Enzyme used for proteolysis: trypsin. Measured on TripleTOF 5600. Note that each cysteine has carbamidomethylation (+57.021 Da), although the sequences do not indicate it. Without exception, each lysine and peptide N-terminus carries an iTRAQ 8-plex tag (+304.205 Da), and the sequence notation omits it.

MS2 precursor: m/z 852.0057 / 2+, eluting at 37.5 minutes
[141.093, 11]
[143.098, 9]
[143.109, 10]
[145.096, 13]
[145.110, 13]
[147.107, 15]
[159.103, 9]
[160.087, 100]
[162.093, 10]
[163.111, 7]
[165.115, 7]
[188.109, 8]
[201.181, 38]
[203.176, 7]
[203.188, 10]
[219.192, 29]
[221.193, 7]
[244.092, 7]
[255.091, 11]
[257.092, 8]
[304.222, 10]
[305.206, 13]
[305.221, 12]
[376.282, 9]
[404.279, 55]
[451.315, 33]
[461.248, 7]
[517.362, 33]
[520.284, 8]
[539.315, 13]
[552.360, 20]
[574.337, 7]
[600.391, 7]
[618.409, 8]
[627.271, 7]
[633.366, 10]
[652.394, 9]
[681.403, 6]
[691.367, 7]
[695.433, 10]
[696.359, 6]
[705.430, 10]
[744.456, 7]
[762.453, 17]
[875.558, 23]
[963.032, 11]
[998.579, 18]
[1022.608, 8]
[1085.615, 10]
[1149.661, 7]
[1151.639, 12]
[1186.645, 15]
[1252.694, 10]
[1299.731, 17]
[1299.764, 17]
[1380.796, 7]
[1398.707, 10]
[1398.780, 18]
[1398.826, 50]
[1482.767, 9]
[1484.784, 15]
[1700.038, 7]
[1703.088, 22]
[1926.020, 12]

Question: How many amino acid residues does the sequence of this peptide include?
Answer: A total of 10 residues.

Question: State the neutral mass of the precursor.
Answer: Applying (m/z − 1.00728) × 2 yields 1701.997 Da.

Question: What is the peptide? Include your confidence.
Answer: VLTSGIFETK (very strong, 99%)

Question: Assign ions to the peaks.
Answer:
451.32	y1 +K
552.36	y2 +T
681.40	y3 +E
998.58	y6 +GIF
1085.62	y7 +S
1186.65	y8 +T
1299.73	y9 +L
404.28	b1 +V
517.36	b2 +L
618.41	b3 +T
705.43	b4 +S
762.45	b5 +G
875.56	b6 +I
1022.61	b7 +F
1151.64	b8 +E
1252.69	b9 +T
600.39	b3-H2O
744.46	b5-H2O
376.28	a1

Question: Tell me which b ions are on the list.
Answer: b1, b2, b3, b4, b5, b6, b7, b8 and b9.

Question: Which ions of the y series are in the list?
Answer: y1, y2, y3, y6, y7, y8 and y9.